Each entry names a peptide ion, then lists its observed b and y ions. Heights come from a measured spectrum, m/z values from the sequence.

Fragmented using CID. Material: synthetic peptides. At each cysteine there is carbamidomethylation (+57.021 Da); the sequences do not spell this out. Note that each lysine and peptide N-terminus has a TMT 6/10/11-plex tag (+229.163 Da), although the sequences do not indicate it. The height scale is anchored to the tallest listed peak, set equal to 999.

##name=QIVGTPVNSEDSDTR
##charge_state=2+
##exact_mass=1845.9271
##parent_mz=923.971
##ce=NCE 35
	276.167 : 410 = y2
	358.229 : 450 = b1
	391.194 : 20 = y3
	471.313 : 430 = b2
	478.226 : 310 = y4
	570.381 : 500 = b3
	593.253 : 120 = y5
	627.403 : 220 = b4
	722.295 : 30 = y6
	728.450 : 599 = b5
	809.327 : 70 = y7
	1022.439 : 20 = y9
	1038.615 : 70 = b8
	1119.491 : 679 = y10
	1125.646 : 30 = b9
	1220.539 : 110 = y11
	1254.689 : 140 = b10
	1277.560 : 639 = y12
	1369.716 : 579 = b11
	1376.629 : 450 = y13
	1456.748 : 30 = b12
	1489.713 : 290 = y14
	1571.775 : 999 = b13
	1672.823 : 110 = b14

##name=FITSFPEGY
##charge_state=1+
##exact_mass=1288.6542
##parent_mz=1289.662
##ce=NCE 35
	377.239 : 90 = b1
	465.198 : 40 = y4
	490.323 : 220 = b2
	591.370 : 280 = b3
	612.266 : 20 = y5
	678.402 : 500 = b4
	825.471 : 999 = b5
	913.430 : 20 = y8
	922.524 : 30 = b6
	1051.566 : 370 = b7
	1108.588 : 190 = b8

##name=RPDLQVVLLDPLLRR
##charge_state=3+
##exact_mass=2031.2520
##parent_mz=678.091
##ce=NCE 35
	279.198 : 10 = y4++
	299.679 : 60 = b3++
	327.724 : 999 = y5++
	331.220 : 10 = y2
	356.221 : 20 = b4++
	385.238 : 10 = y6++
	386.271 : 40 = b1
	420.250 : 80 = b5++
	441.780 : 40 = y7++
	444.304 : 30 = y3
	469.785 : 80 = b6++
	483.324 : 10 = b2
	498.322 : 110 = y8++
	519.319 : 130 = b7++
	547.856 : 30 = y9++
	557.388 : 50 = y4
	575.861 : 190 = b8++
	597.390 : 30 = y10++
	598.351 : 140 = b3
	632.403 : 100 = b9++
	654.441 : 240 = y5
	661.419 : 50 = y11++
	689.916 : 380 = b10++
	711.435 : 20 = b4
	717.961 : 170 = y12++
	738.443 : 20 = b11++
	769.468 : 30 = y6
	794.985 : 20 = b12++
	824.001 : 90 = y14++
	839.494 : 40 = b5
	851.527 : 30 = b13++
	882.552 : 40 = y7
	929.577 : 230 = b14++
	938.562 : 140 = b6
	995.636 : 20 = y8
	1037.630 : 30 = b7
	1150.715 : 10 = b8
	1378.826 : 360 = b10

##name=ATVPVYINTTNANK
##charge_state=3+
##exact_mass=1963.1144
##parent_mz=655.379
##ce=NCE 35
	376.276 : 474 = y1
	388.727 : 50 = y5++
	439.251 : 75 = y6++
	490.319 : 999 = y2
	496.272 : 75 = y7++
	501.323 : 200 = b3
	552.814 : 75 = y8++
	561.356 : 500 = y3
	598.376 : 100 = b4
	634.346 : 474 = y9++
	675.399 : 525 = y4
	683.880 : 25 = y10++
	697.445 : 325 = b5
	732.406 : 50 = y11++
	776.446 : 325 = y5
	832.464 : 25 = y13++
	860.508 : 625 = b6
	877.494 : 100 = y6
	973.592 : 450 = b7
	991.537 : 100 = y7
	1087.635 : 150 = b8

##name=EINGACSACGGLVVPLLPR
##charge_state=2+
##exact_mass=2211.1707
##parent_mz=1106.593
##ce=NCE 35
	359.213 : 150 = b1
	385.256 : 40 = y3
	472.297 : 130 = b2
	498.340 : 20 = y4
	586.340 : 200 = b3
	595.393 : 999 = y5
	643.361 : 170 = b4
	694.461 : 310 = y6
	714.398 : 250 = b5
	749.897 : 20 = y14++
	793.529 : 140 = y7
	874.429 : 190 = b6
	906.614 : 80 = y8
	961.461 : 140 = b7
	963.635 : 120 = y9
	1020.656 : 270 = y10
	1032.498 : 240 = b8
	1180.687 : 290 = y11
	1192.529 : 120 = b9
	1249.550 : 80 = b10
	1251.724 : 200 = y12
	1306.572 : 140 = b11
	1338.756 : 290 = y13
	1419.656 : 240 = b12
	1498.787 : 300 = y14
	1518.724 : 420 = b13
	1569.824 : 90 = y15
	1617.793 : 669 = b14
	1626.845 : 240 = y16
	1740.888 : 270 = y17
	1827.929 : 50 = b16
	1853.972 : 140 = y18
	1941.014 : 50 = b17

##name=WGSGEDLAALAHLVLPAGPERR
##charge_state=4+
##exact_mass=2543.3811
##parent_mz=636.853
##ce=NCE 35
	229.130 : 20 = y6+++
	230.635 : 130 = y3++
	279.161 : 30 = y4++
	299.175 : 10 = y8+++
	307.672 : 20 = y5++
	331.220 : 70 = y2
	332.198 : 20 = y9+++
	343.191 : 90 = y6++
	391.717 : 120 = y7++
	416.250 : 190 = b1
	439.258 : 130 = y12+++
	448.259 : 80 = y8++
	460.263 : 10 = y3
	473.271 : 120 = b2
	476.953 : 110 = y13+++
	497.793 : 330 = y9++
	500.632 : 190 = y14+++
	524.311 : 320 = y15+++
	554.335 : 509 = y10++
	557.315 : 70 = y4
	560.303 : 140 = b3
	562.005 : 300 = y16+++
	600.348 : 210 = y17+++
	614.337 : 230 = y5
	617.324 : 509 = b4
	622.865 : 999 = y11++
	643.362 : 20 = y18+++
	658.383 : 839 = y12++
	662.369 : 40 = y19+++
	685.374 : 80 = y6
	691.380 : 20 = y20+++
	710.387 : 70 = y21+++
	714.925 : 450 = y13++
	719.370 : 180 = b12++
	746.367 : 160 = b5
	750.444 : 529 = y14++
	775.912 : 180 = b13++
	782.427 : 50 = y7
	785.962 : 360 = y15++
	790.764 : 20 = b21+++
	825.446 : 120 = b14++
	842.504 : 70 = y16++
	861.394 : 480 = b6
	881.988 : 120 = b15++
	895.511 : 20 = y8
	900.018 : 30 = y17++
	930.514 : 30 = b16++
	974.478 : 100 = b7
	994.579 : 10 = y9
	1043.070 : 30 = b19++
	1045.515 : 80 = b8
	1065.077 : 10 = y21++
	1107.663 : 70 = y10
	1116.552 : 170 = b9
	1229.636 : 30 = b10
	1300.673 : 80 = b11

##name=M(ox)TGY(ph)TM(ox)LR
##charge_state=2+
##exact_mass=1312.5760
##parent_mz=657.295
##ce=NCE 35
	288.203 : 360 = y2
	377.206 : 639 = b1
	418.672 : 70 = y6++
	435.238 : 130 = y3
	469.196 : 30 = y7++
	478.253 : 280 = b2
	535.275 : 80 = b3
	536.286 : 200 = y4
	778.304 : 110 = b4
	779.316 : 170 = y5
	836.337 : 400 = y6
	879.352 : 150 = b5
	937.385 : 999 = y7
	1026.387 : 290 = b6
	1139.472 : 819 = b7

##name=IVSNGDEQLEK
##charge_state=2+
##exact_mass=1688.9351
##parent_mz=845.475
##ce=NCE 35
	343.254 : 450 = b1
	376.276 : 400 = y1
	442.323 : 380 = b2
	505.318 : 310 = y2
	529.355 : 130 = b3
	581.301 : 10 = y8++
	618.402 : 230 = y3
	624.817 : 10 = y9++
	643.398 : 170 = b4
	674.351 : 10 = y10++
	700.419 : 60 = b5
	746.461 : 250 = y4
	815.446 : 999 = b6
	875.504 : 799 = y5
	944.489 : 250 = b7
	990.531 : 70 = y6
	1047.552 : 250 = y7
	1072.547 : 190 = b8
	1161.595 : 220 = y8
	1185.631 : 200 = b9
	1248.627 : 629 = y9
	1314.674 : 380 = b10
	1347.695 : 699 = y10